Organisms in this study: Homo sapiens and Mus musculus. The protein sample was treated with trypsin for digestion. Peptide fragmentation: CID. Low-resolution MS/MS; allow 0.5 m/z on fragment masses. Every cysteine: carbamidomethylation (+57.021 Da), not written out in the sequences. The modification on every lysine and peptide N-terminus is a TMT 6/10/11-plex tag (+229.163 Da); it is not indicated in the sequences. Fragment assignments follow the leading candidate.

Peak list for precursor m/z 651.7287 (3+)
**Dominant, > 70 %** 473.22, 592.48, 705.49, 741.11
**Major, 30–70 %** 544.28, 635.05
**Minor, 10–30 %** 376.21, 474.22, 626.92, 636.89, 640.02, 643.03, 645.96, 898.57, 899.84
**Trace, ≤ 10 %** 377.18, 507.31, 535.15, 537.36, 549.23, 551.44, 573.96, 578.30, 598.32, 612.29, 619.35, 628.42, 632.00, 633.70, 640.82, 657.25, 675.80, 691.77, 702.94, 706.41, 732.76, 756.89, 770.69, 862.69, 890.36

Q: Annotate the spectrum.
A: y2 (473.22); b10^2 (705.49); b11^2 (741.11); b8^2 (592.48); y3 (544.28); y1 (376.21); y2 isotope (474.22); b9-18^2 (640.02); b7^2 (535.15); b2 (549.23); y11^2 (702.94); y4 (657.25); y1 isotope (377.18)

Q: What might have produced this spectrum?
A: {"YRPPPQTNLLAPK": "99%"}

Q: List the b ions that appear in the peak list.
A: b2, b7, b8, b10 and b11.

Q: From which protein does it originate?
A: Protein-tyrosine kinase 2-beta (PTK2B, Q14289, Homo sapiens), residues 722 to 734; number of other genes with the same peptide: 1.

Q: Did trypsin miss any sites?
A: The peptide contains none.